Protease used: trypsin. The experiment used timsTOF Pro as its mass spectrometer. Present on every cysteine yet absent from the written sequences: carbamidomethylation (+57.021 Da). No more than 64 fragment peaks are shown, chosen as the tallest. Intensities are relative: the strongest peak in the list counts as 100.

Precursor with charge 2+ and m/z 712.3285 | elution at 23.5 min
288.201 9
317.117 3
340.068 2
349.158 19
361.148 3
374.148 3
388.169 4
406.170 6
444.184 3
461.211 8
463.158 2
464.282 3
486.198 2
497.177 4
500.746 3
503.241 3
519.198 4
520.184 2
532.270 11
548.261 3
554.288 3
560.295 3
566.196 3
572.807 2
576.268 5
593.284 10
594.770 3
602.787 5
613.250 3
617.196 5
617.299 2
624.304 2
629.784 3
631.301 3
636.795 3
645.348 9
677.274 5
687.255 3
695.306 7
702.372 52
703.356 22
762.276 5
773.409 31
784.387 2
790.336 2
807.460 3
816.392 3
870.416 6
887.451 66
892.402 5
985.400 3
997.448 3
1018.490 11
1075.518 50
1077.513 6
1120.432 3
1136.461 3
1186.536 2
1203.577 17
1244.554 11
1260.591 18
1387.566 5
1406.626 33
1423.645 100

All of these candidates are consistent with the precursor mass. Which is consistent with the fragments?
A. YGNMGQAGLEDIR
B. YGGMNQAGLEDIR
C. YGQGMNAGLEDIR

Option C, YGQGMNAGLEDIR.

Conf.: 0.99
Marked peaks:
288.201	y2
532.270	y4
645.348	y5
702.372	y6
773.409	y7
887.451	y8
1018.490	y9
1075.518	y10
1203.577	y11
1260.591	y12
406.170	b4
892.402	b9
1136.461	b11
870.416	y8-NH3
500.746	y9-H2O++
1186.536	y11-NH3
593.284	y11-H2O++
519.198	b5-H2O
520.184	b5-NH3
762.276	b8-NH3
1423.645	precursor
374.148	int(GQGM)